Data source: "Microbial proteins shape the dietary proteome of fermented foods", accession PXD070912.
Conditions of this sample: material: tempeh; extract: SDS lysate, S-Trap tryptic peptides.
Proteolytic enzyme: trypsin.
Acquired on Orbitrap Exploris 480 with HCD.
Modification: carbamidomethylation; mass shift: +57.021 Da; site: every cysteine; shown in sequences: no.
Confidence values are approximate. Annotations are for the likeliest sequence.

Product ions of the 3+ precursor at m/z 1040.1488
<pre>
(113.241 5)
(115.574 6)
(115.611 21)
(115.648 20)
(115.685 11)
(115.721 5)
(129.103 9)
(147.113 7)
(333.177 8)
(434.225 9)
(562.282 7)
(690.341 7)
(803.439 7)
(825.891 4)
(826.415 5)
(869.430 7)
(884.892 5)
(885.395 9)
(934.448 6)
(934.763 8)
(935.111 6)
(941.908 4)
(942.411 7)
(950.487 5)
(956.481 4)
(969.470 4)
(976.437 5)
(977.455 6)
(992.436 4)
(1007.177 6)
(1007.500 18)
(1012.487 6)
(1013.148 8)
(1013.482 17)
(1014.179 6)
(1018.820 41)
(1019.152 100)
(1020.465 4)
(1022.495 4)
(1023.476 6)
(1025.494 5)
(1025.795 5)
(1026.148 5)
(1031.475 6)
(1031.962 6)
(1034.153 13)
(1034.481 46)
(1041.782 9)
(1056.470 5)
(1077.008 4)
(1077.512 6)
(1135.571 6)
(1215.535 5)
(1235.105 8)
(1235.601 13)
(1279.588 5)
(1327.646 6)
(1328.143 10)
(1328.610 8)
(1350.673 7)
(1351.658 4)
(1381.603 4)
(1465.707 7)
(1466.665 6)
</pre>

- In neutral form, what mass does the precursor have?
  3117.425 Da, from (m/z − 1.00728) × 3.

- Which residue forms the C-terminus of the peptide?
  Lysine, K.

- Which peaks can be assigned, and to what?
  147.113 -> y1 | 333.177 -> y3 | 434.225 -> y4 | 562.282 -> y5 | 690.341 -> y6 | 803.439 -> y7 | 950.487 -> y8 | 1007.500 -> y9 | 1135.571 -> y10 | 1350.673 -> y12 | 1465.707 -> y13 | 825.891 -> y15 2+ | 869.430 -> y16 2+ | 1012.487 -> y19 2+ | 1077.008 -> y20 2+ | 1235.105 -> y23 2+ | 1327.646 -> y25 2+ | 977.455 -> y27 3+ | 1381.603 -> b13 | 884.892 -> b17 2+ | 941.908 -> b18 2+ | 992.436 -> b19 2+ | 1056.470 -> b20 2+ | 129.103 -> y1-H2O | 1018.820 -> prec-CH4SO 3+ | 1034.153 -> prec-H2O 3+ | 1034.481 -> prec-NH3 3+ | 885.395 -> b17 2+ M+1 | 942.411 -> b18 2+ M+1 | 1019.152 -> prec-CH4SO 3+ M+1 | 1077.512 -> y20 2+ M+1 | 1235.601 -> y23 2+ M+1 | 1328.143 -> y25 2+ M+1

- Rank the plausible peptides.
  TSEM(ox)GQSTKESAQSGKDNTQGFLQQTGEK
Confidence in the match: 0.99